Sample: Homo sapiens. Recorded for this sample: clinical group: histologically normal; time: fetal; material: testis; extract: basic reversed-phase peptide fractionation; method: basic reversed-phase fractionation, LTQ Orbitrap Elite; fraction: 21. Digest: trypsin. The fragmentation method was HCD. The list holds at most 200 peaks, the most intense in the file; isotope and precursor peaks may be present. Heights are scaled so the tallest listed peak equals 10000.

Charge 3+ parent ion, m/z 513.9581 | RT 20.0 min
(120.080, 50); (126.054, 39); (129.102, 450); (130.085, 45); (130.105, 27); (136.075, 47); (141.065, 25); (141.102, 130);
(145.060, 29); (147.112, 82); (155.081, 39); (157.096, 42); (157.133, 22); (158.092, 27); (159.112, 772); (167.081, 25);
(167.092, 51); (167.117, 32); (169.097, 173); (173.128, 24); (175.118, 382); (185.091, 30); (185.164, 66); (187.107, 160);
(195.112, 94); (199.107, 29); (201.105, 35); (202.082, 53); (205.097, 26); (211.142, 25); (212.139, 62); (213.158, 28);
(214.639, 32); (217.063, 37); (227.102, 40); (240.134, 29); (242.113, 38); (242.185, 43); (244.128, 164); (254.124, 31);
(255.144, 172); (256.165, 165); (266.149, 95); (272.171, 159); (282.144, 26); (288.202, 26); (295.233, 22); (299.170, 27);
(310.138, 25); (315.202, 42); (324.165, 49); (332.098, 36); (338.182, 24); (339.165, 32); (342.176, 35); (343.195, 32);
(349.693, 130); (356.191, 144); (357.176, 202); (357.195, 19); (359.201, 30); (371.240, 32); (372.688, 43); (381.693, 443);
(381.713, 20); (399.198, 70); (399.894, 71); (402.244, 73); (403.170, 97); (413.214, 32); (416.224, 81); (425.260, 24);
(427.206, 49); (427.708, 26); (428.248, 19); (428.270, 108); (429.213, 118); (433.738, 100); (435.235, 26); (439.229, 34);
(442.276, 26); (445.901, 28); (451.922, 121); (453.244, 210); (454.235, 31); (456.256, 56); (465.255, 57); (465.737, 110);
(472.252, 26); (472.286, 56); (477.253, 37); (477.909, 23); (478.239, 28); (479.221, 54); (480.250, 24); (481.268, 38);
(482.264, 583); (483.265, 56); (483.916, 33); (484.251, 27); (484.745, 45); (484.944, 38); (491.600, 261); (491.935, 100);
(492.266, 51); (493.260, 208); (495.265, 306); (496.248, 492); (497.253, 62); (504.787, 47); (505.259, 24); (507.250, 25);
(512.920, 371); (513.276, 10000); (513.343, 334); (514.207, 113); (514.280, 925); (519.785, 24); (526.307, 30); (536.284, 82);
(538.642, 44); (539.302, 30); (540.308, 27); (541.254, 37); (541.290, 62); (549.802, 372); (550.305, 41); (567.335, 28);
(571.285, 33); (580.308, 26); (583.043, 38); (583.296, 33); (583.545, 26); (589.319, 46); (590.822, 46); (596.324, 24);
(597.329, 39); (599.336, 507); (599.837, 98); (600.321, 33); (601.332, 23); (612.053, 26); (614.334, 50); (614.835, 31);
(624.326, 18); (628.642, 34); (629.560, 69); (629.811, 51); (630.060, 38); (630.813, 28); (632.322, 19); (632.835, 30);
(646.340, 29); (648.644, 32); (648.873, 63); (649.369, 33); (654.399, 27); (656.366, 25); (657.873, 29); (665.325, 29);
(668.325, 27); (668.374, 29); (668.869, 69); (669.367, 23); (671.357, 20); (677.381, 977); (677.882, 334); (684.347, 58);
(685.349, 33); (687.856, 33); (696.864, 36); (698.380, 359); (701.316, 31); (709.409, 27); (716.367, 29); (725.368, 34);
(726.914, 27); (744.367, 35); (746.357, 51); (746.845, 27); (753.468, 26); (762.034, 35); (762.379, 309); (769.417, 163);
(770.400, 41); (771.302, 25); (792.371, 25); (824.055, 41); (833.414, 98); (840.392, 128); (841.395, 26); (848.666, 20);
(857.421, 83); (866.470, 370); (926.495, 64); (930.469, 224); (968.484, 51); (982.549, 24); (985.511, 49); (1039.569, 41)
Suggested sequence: SVGVVLKGEQDRPR
ID confidence: 0.99
Modified residues: none
Mass error: -0.3 ppm
Share of listed intensity explained: 21%
From protein: Low-density lipoprotein receptor-related protein 6 (LRP6, O75581)
Organism: Homo sapiens
Observed mass: 1538.852 Da
Order not fixed by the main ion series: G8-E9, Q10-D11
Ion assignments: {"175.118": "y1+", "272.171": "y2+", "428.270": "y3+", "214.639": "y3++", "671.357": "y5+", "857.421": "y7+", "429.213": "y7++", "985.511": "y8+", "493.260": "y8++", "549.802": "y9++", "599.336": "y10++", "648.873": "y11++", "677.381": "y12++", "451.922": "y12+++", "726.914": "y13++", "484.944": "y13+++", "187.107": "b2+", "244.128": "b3+", "343.195": "b4+", "158.092": "y1-NH3+", "255.144": "y2-NH3+", "840.392": "y7-NH3+", "968.484": "y8-NH3+", "484.745": "y8-NH3++", "541.290": "y9-NH3++", "590.822": "y10-NH3++", "668.374": "y12-H2O++", "668.869": "y12-NH3++", "169.097": "b2-H2O+", "159.112": "a2+", "315.202": "a4+", "256.165": "internal VGV", "428.248": "internal LKGE", "550.305": "y9++ iso1", "599.837": "y10++ iso1", "649.369": "y11++ iso1", "669.367": "y12-NH3++ iso1", "677.882": "y12++ iso1", "841.395": "y7-NH3+ iso1"}